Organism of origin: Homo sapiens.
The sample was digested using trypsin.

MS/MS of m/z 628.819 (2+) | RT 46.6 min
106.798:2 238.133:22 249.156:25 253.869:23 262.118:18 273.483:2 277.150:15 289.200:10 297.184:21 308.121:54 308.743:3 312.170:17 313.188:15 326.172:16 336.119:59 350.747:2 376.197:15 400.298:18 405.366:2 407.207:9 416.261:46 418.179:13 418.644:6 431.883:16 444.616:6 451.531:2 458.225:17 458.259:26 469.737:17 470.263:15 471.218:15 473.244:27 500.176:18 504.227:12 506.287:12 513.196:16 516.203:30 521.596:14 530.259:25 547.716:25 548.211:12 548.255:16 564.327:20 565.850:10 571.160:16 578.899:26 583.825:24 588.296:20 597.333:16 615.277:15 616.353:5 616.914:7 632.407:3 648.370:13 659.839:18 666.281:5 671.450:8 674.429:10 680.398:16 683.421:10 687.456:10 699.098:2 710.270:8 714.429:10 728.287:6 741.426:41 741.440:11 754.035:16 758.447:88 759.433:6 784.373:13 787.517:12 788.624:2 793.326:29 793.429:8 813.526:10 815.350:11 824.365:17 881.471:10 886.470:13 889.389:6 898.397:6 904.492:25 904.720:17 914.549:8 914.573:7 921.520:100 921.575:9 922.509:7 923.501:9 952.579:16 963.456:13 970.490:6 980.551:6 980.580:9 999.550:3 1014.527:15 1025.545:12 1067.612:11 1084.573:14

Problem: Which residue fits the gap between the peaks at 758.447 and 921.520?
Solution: Observed difference: 163.073. Matching residue: tyrosine (Y). Residue mass: 163.063.

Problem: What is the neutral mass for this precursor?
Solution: A neutral mass of 1255.623 Da follows from (m/z − 1.00728) × 2.

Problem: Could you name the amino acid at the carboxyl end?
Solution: Arginine (R)

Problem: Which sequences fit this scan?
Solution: (cam)-DYYQTLGLAR, probability 85%

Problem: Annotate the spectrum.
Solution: {"416.26": "y4", "758.45": "y7 +QTL", "921.52": "y8 +Y", "1084.57": "y9 +Y", "336.12": "b2 +(cam)-DY", "728.29": "b5 +YQT", "898.40": "b7 +LG", "741.43": "y7-NH3", "904.49": "y8-NH3", "710.27": "b5-H2O", "308.12": "a2"}

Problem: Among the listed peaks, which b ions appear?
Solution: b2, b5 and b7.

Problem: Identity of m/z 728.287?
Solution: Peak at m/z 728.287, assigned b5: the first 5 residues (DYYQT), charge 1+.

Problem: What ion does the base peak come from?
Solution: Peak at m/z 921.520, assigned y8: the last 8 residues (YQTLGLAR), charge 1+.